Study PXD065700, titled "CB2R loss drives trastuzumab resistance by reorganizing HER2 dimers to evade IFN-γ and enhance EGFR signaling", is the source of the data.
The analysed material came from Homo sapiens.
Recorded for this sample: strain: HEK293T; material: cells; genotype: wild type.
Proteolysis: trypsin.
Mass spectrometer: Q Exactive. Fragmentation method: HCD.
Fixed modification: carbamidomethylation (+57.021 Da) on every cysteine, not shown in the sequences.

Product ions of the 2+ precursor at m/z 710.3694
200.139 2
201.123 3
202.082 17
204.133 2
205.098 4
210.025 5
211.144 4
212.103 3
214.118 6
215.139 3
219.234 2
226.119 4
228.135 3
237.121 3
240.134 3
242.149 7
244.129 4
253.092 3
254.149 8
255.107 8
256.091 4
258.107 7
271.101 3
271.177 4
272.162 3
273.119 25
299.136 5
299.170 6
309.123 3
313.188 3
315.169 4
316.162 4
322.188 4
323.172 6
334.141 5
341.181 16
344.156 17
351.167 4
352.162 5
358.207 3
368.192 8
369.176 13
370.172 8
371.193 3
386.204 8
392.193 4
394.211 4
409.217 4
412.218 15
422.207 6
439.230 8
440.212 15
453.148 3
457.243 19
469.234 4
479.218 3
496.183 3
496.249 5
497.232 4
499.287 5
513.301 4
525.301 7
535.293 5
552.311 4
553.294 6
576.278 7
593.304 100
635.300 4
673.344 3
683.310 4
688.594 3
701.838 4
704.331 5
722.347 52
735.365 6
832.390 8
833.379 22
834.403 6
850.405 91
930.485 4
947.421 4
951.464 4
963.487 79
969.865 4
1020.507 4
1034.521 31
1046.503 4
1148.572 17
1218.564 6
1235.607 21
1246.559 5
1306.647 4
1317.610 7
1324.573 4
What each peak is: y(2) (322.188), y(3) (409.217), y(4) (496.249), y(5) (593.304), y(6) (722.347), y(7) (850.405), y(8) (963.487), y(9) (1034.521), y(10) (1148.572), y(11) (1235.607), y(12) (1306.647), b(3) (272.162), b(4) (386.204), b(5) (457.243), y(3)-NH3 (392.193), y(4)-NH3 (479.218), y(5)-NH3 (576.278), y(6)-H2O (704.331), y(7)-H2O (832.390), y(7)-NH3 (833.379), y(11)-NH3 (1218.564), b(3)-H2O (254.149), b(4)-H2O (368.192), b(4)-NH3 (369.176), b(5)-H2O (439.230), b(5)-NH3 (440.212), b(6)-H2O (552.311), b(6)-NH3 (553.294), a(4) (358.207), p-NH3++ (701.838), internal SN (202.082), internal LQ (242.149), internal ASN-H2O (255.107), internal QE (258.107), internal ASN (273.119), internal NAL (299.170), internal ALQ (313.188), internal ASNA (344.156), internal LQE (371.193)
Match: LASNALQEPSSFR (0.99)
Elemental formula: C61H98N18O21; Calculated monoisotopic mass: 1418.7154 Da; Precursor error: +6.2 ppm; Share of listed intensity explained: 73%; Precursor neutral mass: 1418.724 Da; Order not shown by the fragments: F12-R13